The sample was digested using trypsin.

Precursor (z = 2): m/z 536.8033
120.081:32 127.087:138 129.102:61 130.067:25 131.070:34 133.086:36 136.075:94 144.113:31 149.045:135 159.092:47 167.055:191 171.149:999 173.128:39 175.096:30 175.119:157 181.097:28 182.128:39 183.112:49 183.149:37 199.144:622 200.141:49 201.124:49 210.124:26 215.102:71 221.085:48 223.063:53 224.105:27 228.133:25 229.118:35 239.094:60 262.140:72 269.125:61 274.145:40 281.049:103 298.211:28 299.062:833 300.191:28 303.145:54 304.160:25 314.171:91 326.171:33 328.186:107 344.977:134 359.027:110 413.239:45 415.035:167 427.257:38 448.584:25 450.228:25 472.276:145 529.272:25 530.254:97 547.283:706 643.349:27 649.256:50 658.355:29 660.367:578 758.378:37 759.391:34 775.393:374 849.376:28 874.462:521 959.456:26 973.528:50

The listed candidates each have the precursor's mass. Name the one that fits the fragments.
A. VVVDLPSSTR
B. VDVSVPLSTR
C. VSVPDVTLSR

A, sequence VVVDLPSSTR. Matches among the b and y ions: 11 for A, 4 for B and 2 for C.

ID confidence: high
Ions assigned: 175.12 y(1), 450.23 y(4), 547.28 y(5), 274.15 y(5)++, 660.37 y(6), 775.39 y(7), 874.46 y(8), 973.53 y(9), 199.14 b(2), 298.21 b(3), 413.24 b(4), 529.27 y(5)-H2O, 530.25 y(5)-NH3, 171.15 a(2), 201.12 internal DL-CO, 215.10 internal VD, 229.12 internal DL, 314.17 internal VVD, 326.17 internal DLP, 328.19 internal VDL, 427.26 internal VVDL